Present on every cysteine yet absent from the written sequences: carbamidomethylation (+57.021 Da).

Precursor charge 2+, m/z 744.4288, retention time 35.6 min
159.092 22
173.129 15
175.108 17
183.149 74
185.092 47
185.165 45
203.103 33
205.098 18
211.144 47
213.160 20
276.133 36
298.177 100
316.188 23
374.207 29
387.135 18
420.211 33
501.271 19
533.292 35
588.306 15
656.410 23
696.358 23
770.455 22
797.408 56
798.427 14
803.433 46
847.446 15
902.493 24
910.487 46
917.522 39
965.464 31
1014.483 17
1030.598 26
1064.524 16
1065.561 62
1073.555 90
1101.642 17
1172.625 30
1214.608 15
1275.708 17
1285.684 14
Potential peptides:
1. IVPIYVGSIGNDLK | highly likely, 90%
Modifications: none
Chemical formula: C69H114N16O20
Monoisotopic mass: 1486.8395 Da
Mass error: +2.4 ppm
Bonds covered: 4 of 13
Observed mass: 1486.843 Da
Fragment annotation:
a2+	185.17
b2+	213.16
y10++	533.29
y8+	803.43
y9+	902.49
y10+	1065.56
y12+	1275.71
Looks chimeric with: CPEALFNPTLIGR, 2+, precursor 744.39. Ions: b3+ 387.14, y6+ 656.41, y7+ 770.46, y8+ 917.52, y10+ 1101.64

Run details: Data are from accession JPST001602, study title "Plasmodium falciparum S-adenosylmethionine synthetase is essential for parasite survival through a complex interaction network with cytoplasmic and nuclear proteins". The digesting enzyme was trypsin. Fragment ions were generated by HCD.